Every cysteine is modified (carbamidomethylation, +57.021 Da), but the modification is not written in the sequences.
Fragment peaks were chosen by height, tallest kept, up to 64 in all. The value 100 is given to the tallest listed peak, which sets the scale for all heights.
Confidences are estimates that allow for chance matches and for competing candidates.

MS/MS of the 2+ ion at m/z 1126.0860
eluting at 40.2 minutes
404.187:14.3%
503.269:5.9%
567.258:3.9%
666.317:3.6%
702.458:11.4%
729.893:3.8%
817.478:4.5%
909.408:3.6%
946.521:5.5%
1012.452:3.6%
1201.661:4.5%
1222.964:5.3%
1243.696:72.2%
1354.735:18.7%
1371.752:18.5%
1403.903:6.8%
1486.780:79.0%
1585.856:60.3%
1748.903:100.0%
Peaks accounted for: 702.458 y6 | 817.478 y7 +D | 946.521 y8 +E | 1243.696 y11 +PTV | 1371.752 y12 +Q | 1486.780 y13 +D | 1585.856 y14 +V | 1748.903 y15 +Y | 404.187 b3 +FQQ | 503.269 b4 +V | 666.317 b5 +Y | 1354.735 y12-NH3
Putative peptide: FQQVYVDQPTVEDTISILR, probability 99%
Modifications: none
Matched intensity: 93%
Bonds covered: 9 of 18
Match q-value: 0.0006
Neutral mass: 2250.157 Da

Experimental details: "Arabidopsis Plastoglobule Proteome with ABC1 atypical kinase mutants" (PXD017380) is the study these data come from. The material is from Arabidopsis thaliana. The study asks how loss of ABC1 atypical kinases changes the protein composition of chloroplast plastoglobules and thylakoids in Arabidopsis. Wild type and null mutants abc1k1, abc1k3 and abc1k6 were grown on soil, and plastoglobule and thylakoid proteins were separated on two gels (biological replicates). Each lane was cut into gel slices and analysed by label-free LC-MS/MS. Sample conditions: strain: Col-0; time: 2.5 weeks growth; medium: soil, 16 hour photoperiod. Peptides were produced with trypsin as the protease. Instrument | Q Exactive.